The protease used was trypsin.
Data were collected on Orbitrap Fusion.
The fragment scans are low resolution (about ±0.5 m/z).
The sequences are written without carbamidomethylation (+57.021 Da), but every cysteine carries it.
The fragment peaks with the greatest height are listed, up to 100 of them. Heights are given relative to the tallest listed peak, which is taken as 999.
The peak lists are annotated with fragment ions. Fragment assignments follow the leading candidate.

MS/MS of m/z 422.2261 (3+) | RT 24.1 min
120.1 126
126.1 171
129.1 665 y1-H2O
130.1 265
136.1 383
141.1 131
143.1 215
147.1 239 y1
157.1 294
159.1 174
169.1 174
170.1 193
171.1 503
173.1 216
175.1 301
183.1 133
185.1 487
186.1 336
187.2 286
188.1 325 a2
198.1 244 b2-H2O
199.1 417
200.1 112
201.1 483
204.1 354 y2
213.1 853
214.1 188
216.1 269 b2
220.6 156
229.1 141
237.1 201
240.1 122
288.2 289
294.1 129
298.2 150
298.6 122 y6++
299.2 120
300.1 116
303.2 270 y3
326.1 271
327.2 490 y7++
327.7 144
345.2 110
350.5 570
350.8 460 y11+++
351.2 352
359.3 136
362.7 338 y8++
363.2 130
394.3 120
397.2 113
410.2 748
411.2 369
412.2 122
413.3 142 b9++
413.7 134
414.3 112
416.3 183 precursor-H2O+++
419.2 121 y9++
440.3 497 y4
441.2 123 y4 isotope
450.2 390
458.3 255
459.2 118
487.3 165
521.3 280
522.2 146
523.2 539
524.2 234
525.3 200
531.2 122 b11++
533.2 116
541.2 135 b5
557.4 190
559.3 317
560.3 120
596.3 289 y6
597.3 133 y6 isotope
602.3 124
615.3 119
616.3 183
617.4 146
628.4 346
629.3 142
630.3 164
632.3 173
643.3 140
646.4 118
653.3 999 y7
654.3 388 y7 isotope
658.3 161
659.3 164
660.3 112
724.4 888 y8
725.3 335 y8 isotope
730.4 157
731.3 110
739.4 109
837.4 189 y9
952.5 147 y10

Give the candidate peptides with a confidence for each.
QSPDIAGGVHVGK
Estimated probability: 99%
Other possibilities: none found

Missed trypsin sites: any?
Count: 0.

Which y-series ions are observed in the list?
y1, y2, y3, y4, y6, y7, y8, y9, y10 and y11.

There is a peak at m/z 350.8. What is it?
That's y11+++ at m/z 350.8, in other words the last 11 residues (PDIAGGVHVGK), charge 3+.